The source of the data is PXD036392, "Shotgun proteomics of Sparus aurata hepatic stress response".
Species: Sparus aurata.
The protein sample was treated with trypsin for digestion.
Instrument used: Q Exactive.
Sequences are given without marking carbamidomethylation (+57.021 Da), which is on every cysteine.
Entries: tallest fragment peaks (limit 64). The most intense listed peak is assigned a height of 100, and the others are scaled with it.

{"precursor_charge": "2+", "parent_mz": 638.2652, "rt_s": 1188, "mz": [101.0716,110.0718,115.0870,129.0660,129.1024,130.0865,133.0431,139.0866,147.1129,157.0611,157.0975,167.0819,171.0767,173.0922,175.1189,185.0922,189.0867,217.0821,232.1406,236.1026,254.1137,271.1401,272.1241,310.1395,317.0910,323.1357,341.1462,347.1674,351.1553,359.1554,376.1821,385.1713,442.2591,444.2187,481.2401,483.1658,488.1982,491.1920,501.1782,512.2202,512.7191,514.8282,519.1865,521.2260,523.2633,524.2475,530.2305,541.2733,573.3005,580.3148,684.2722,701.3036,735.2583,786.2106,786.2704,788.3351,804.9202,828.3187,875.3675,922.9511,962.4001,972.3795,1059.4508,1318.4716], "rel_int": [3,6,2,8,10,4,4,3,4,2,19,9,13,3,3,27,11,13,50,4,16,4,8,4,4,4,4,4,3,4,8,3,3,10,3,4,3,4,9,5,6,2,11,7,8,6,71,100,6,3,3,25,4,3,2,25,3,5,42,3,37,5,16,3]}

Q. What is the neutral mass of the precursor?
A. The neutral mass is 1274.516 Da, from (m/z − 1.00728) × 2.

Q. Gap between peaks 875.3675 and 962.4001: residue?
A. Measured gap 87.0326 versus residue mass 87.0320: a match to serine (S).

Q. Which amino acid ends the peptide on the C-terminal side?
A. That is arginine (R).

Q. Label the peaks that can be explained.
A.
  175.1189 y1
  232.1406 y2
  347.1674 y3
  444.2187 y4
  541.2733 y5
  701.3036 y6
  351.1553 y6^2
  788.3351 y7
  875.3675 y8
  962.4001 y9
  1059.4508 y10
  530.2305 y10^2
  217.0821 b2
  488.1982 b5
  735.2583 b7
  523.2633 y5-H2O
  524.2475 y5-NH3
  684.2722 y6-NH3
  521.2260 y10-H2O^2
  189.0867 a2
  157.0975 int PS-CO
  167.0819 int PS-H2O
  185.0922 int PS
  254.1137 int PSS-H2O
  272.1241 int PSS
  310.1395 int PPD
  359.1554 int PSSS
  519.1865 int PSSSC
  133.0431 immonium C(cam)

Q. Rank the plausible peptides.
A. TDPSSSCPPDGR, near certain

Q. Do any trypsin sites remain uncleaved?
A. No, none.

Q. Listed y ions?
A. y1, y2, y3, y4, y5, y6, y7, y8, y9 and y10.